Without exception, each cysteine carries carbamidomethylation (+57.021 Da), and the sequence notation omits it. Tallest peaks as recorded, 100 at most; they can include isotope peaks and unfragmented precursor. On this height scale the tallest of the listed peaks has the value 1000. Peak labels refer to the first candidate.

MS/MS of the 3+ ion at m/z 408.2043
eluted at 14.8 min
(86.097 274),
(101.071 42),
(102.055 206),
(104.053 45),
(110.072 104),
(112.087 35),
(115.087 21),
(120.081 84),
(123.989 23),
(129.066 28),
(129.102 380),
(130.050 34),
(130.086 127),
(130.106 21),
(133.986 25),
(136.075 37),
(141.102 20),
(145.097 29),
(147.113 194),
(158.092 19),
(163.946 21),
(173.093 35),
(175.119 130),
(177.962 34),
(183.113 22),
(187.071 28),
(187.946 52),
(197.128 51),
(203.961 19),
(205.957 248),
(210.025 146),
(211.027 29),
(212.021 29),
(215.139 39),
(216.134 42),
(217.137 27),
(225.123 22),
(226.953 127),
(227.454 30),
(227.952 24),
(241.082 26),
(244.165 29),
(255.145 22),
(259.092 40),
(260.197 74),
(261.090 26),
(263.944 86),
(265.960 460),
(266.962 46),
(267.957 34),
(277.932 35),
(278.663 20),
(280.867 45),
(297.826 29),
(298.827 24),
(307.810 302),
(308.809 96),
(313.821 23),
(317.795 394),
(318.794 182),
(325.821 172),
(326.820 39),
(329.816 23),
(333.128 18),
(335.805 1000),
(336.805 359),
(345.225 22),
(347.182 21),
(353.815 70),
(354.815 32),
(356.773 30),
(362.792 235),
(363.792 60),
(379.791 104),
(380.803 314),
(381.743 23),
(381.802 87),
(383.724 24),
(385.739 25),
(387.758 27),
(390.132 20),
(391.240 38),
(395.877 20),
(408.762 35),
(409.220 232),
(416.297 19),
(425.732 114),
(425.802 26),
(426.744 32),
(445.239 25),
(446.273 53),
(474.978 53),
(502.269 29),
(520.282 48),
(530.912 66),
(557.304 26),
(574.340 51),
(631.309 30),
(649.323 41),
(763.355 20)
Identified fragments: 86.097 is imm(L/I), 102.055 is imm(E), 104.053 is imm(M), 129.102 is y1-H2O, 130.086 is y1-NH3, 130.106 is y1-H2O isotope, 147.113 is y1, 216.134 is b2, 260.197 is y2, 391.240 is y3, 445.239 is b5, 502.269 is y4-H2O, 520.282 is y4, 631.309 is y5-H2O, 649.323 is y5
Candidates:
1. SKTAGEEEMIK (90%)
Modifications: none | Monoisotopic mass: 1221.5911 Da | Error: -0.0 ppm | Cleavages seen: 7 of 10 | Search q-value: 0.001 | Source protein: Protein FRG1 (FRG1, Q14331) | Measured neutral mass: 1221.591 Da

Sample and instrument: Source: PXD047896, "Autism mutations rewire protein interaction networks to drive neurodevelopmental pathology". Sample organism: Homo sapiens. Conditions of this sample: method: Orbitrap Fusion Lumos, label-free. The protease used was trypsin. How were the ions fragmented? By HCD.